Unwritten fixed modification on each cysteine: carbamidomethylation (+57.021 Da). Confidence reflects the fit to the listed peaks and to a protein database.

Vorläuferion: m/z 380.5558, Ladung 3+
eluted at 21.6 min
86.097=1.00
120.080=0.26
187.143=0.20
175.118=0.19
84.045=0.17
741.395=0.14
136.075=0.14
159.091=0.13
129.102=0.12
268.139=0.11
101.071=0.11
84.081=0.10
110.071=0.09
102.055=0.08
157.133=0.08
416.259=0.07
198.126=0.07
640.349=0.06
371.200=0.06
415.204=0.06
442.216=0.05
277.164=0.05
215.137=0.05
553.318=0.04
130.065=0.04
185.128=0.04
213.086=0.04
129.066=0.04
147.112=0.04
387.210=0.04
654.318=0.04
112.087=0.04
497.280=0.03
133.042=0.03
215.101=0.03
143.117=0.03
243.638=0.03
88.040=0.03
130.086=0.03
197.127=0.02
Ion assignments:
86.097 Imm-L/I
110.071 Imm-H
112.087 Imm-R-NH3
157.133 a2+
175.118 y1+
185.128 b2+
187.143 internal TI-CO
197.127 internal TI-H2O
215.137 internal TI
277.164 y5++
371.200 y7++
416.259 y4+
553.318 y5+
640.349 y6+
741.395 y7+
Assignment: IATITSHGLAR [very high, 99%]
Formula: C49H86N16O15
Error: -0.3 ppm
Matched intensity: 54%
Source protein: Exocyst complex subunit EXOC6/Sec15 C-terminal domain-containing protein (PHATRDRAFT_42858, B7FPT6)
Protein positions: 330-340
Observed mass: 1138.646 Da
Residues whose order the peaks leave open: I1-A2, T3-I4, G8-A10

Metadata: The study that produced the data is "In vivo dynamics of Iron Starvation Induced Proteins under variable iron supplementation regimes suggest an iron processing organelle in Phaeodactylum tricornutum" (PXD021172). This sample is of Phaeodactylum tricornutum origin. Sample conditions: material: cells. Digestion was done with trypsin. Spectrometer: Q Exactive Plus.